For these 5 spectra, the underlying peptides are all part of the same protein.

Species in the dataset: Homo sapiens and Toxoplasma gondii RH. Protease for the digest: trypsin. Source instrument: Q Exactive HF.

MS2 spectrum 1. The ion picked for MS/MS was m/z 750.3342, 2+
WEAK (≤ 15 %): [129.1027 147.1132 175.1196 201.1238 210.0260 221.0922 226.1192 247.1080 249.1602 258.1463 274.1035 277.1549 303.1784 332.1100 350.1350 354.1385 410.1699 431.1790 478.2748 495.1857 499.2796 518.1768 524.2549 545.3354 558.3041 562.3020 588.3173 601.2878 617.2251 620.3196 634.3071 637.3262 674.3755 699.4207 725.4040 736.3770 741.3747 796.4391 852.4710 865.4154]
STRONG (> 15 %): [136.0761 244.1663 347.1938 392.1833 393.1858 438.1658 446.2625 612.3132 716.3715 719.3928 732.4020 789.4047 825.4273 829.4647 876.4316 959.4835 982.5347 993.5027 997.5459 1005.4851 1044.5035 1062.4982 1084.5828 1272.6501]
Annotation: y1 = 147.1132; y3 = 347.1938; y4 = 446.2625; y5 = 545.3354; y6 = 674.3755; y7 = 789.4047; y8 = 876.4316; y9 = 1005.4851; y10 = 1062.4982; b3 = 438.1658; b4 = 495.1857; y1-18 = 129.1027; y2-18 = 258.1463; y10-18 = 1044.5035; a2 = 247.1080; a3 = 410.1699; internal GES = 274.1035; internal ESD = 332.1100; internal YGE = 350.1350; internal SDEV = 431.1790; immonium Y = 136.0761
Best candidate: (-17.03)-QYYGESDEVVAEK
How sure: confident

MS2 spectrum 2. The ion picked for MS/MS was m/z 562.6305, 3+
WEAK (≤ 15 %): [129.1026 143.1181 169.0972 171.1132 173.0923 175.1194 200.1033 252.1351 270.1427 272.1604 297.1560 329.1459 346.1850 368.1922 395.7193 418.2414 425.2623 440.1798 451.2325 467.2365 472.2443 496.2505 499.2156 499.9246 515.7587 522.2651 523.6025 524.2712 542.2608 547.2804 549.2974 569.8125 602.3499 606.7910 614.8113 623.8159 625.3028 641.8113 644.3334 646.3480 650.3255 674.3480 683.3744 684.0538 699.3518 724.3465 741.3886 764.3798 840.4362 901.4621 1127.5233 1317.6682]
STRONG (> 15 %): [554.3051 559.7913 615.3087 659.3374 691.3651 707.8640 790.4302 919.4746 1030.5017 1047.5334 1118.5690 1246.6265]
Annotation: y1 = 175.1194; y3 = 425.2623; y4 = 554.3051; y5 = 691.3651; y5^2 = 346.1850; y6 = 790.4302; y6^2 = 395.7193; y7 = 919.4746; y8 = 1047.5334; y8^2 = 524.2712; y9 = 1118.5690; y9^2 = 559.7913; y10 = 1246.6265; y10^2 = 623.8159; y11 = 1317.6682; y11^2 = 659.3374; y12^2 = 707.8640; y12^3 = 472.2443; b2 = 171.1132; b3 = 272.1604; y7-18 = 901.4621; y7-18^2 = 451.2325; y8-17 = 1030.5017; y8-17^2 = 515.7587; y10-18^2 = 614.8113; y10-17^2 = 615.3087; y11-18^2 = 650.3255; y12-17^2 = 699.3518; a2 = 143.1181; internal PA = 169.0972; internal AT = 173.0923; internal AQ = 200.1033; internal ATP-18 = 252.1351; internal ATP = 270.1427; internal PAQ = 297.1560; internal AQE = 329.1459; internal PAQA = 368.1922; internal PAQAQ = 496.2505
Best candidate: VATPAQAQEVHEHIR
How sure: confident

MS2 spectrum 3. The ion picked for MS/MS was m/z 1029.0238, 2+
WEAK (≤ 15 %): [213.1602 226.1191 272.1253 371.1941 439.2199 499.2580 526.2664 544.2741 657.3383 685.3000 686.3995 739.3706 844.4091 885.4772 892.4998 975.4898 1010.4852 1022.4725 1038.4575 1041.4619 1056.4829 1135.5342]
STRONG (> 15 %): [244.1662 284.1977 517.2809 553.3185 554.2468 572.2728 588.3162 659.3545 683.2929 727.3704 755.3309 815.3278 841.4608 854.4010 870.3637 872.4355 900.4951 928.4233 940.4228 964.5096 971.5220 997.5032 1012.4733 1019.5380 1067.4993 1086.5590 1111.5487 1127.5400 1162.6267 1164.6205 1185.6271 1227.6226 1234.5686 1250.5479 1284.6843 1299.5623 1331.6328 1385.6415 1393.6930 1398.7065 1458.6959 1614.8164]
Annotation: y2 = 244.1662; y4 = 517.2809; y5 = 588.3162; y6 = 659.3545; y8 = 900.4951; y9 = 971.5220; y10 = 1086.5590; y11 = 1185.6271; y12 = 1284.6843; y15 = 1614.8164; y18^2 = 964.5096; b5 = 544.2741; b13 = 1398.7065; b5-18 = 526.2664; b7-18 = 755.3309; b8-18 = 854.4010
Best candidate: EANKTNDVVDAQLAAC(+57.02)LPK
How sure: confident

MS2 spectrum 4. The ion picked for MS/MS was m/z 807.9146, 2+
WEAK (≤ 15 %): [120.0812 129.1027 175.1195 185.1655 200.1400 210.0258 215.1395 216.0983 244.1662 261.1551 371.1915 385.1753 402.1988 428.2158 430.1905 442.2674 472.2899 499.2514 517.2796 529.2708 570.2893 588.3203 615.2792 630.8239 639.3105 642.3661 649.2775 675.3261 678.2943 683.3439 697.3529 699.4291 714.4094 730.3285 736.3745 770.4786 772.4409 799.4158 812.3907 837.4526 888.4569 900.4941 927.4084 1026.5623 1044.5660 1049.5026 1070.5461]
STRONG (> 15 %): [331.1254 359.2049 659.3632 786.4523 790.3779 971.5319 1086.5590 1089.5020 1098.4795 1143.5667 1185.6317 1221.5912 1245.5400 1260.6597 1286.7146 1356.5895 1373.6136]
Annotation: y2 = 244.1662; y4 = 517.2796; y5 = 588.3203; y6 = 659.3632; y7 = 772.4409; y8 = 900.4941; y9 = 971.5319; y10 = 1086.5590; y11 = 1185.6317; b2 = 216.0983; b3 = 331.1254; b4 = 430.1905; b5 = 529.2708; y1-18 = 129.1027; a4 = 402.1988; internal NDVV = 428.2158
Best candidate: TNDVVDAQLAAC(+57.02)LPK
How sure: confident

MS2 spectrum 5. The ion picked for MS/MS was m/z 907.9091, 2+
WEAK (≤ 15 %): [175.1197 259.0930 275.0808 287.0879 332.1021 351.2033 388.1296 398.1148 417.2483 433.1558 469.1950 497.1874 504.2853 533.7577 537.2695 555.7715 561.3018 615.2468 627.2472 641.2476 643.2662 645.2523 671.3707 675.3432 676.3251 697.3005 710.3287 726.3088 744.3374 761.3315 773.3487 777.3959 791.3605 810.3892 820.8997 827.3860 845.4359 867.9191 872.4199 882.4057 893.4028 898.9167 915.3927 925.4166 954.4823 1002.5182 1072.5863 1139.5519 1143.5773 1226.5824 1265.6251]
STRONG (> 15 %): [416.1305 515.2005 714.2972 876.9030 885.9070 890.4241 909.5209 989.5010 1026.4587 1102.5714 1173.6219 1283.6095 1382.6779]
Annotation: y3 = 351.2033; y5 = 537.2695; y6 = 697.3005; y7 = 810.3892; y8 = 925.4166; y9 = 1026.4587; y10 = 1139.5519; y11 = 1226.5824; y12 = 1283.6095; y13 = 1382.6779; b2 = 275.0808; b3 = 332.1021; b4 = 433.1558; b9 = 890.4241; b4-17 = 416.1305; b5-17 = 515.2005; prec-18^2 = 898.9167
Best candidate: C(+57.02)NGTVGSITDLC(+57.02)GEFGK
How sure: confident

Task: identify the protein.
Triosephosphate isomerase (BN1205_066900, B9PMJ9, Toxoplasma gondii).

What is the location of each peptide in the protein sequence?
CNGTVGSITDLCGEFGK (13-29), QYYGESDEVVAEK (100-112), EANKTNDVVDAQLAACLPK (136-154), TNDVVDAQLAACLPK (140-154), VATPAQAQEVHEHIR (176-190).

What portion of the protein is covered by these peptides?
64 of 253 amino acid residues (25%).